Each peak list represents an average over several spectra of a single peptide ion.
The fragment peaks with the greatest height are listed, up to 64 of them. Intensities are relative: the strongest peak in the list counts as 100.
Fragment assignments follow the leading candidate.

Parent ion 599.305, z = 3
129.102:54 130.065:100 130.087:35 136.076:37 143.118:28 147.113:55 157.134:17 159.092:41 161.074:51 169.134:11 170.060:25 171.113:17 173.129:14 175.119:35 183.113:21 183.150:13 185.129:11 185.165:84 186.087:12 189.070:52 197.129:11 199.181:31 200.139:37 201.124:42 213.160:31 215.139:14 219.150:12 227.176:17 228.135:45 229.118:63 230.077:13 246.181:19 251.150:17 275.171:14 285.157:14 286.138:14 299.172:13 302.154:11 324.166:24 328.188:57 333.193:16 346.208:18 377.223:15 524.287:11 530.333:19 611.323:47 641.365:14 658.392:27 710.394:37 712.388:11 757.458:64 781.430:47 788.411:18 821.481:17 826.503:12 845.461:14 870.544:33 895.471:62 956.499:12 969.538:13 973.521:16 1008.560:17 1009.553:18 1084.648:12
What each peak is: 129.102: y1-H2O | 130.087: y1-NH3 | 147.113: y1 | 159.092: imm W | 185.165: a2 | 213.160: b2 | 333.193: y2 | 788.411: y6
Possible peptides:
1. LVSVHIN(deam)DEPWTAWK, 0.90
Modified residues: deamidation on N7
Formula: C84H122N20O24
Backbone bonds with an ion: 4 of 14
Stretches of unproven order: L1-V2, S3-E9, P10-A13

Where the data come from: The material is from Escherichia coli. Acquired with HCD fragmentation.